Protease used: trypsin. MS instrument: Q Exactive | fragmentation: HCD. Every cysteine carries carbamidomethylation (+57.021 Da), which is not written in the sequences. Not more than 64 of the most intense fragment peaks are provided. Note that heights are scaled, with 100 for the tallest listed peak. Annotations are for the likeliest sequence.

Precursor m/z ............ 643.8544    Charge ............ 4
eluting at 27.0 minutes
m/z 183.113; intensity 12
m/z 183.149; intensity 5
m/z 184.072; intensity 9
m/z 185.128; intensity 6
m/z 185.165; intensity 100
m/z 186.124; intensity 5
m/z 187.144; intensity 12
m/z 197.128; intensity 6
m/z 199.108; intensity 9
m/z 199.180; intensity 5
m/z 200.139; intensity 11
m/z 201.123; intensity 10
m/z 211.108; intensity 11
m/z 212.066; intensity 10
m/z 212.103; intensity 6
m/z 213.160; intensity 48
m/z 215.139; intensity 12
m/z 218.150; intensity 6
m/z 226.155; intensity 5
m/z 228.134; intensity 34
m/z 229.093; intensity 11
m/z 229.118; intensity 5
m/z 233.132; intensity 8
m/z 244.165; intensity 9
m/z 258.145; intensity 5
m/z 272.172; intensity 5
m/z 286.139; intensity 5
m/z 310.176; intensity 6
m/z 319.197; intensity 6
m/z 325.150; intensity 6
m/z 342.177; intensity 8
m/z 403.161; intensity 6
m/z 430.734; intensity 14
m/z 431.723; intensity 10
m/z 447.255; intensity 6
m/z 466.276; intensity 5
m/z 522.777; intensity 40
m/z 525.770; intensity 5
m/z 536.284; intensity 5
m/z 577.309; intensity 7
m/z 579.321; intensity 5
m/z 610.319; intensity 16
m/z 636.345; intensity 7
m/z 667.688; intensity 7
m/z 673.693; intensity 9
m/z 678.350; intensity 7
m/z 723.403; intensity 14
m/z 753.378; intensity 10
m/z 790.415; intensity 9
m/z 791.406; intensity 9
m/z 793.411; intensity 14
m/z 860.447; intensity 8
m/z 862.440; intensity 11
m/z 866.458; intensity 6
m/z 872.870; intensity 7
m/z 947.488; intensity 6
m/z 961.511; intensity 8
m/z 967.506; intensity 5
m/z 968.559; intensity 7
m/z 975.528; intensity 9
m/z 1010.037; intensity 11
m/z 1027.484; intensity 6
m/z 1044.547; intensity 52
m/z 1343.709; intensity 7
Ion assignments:
| m/z | ion |
|---|---|
| 185.128 | AI internal |
| 185.165 | a2 |
| 187.144 | TL-CO internal |
| 197.128 | TL-H2O internal |
| 199.108 | PT internal |
| 200.139 | y2-H2O |
| 201.123 | y2-NH3 |
| 212.103 | NP internal |
| 213.160 | b2 |
| 215.139 | TL internal |
| 218.150 | y2 |
| 228.134 | LN internal |
| 229.093 | NN internal |
| 286.139 | VDA internal |
| 319.197 | y3 |
| 342.177 | LNN internal |
| 430.734 | y7^2 |
| 447.255 | y4 |
| 522.777 | y9^2 |
| 577.309 | PTLQH internal |
| 579.321 | y10^2 |
| 610.319 | y5 |
| 673.693 | y18^3 |
| 723.403 | y6 |
| 790.415 | y14^2 |
| 947.488 | y8 |
| 961.511 | y17^2 |
| 1010.037 | y18^2 |
| 1044.547 | y9 |
Candidates, best first:
* LVLNNPTLQHVDAIPSHLYQTAK (high, 99%)
Formula: C116H186N32O34; Theoretical neutral mass: 2571.3809 Da; Precursor mass error: +2.9 ppm; Matched intensity: 66%; Bonds covered: 13 of 22; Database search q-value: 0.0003; Order not fixed by the main ion series: L1-V2, L3-N5, T7-Q9, H10-A13, A22-K23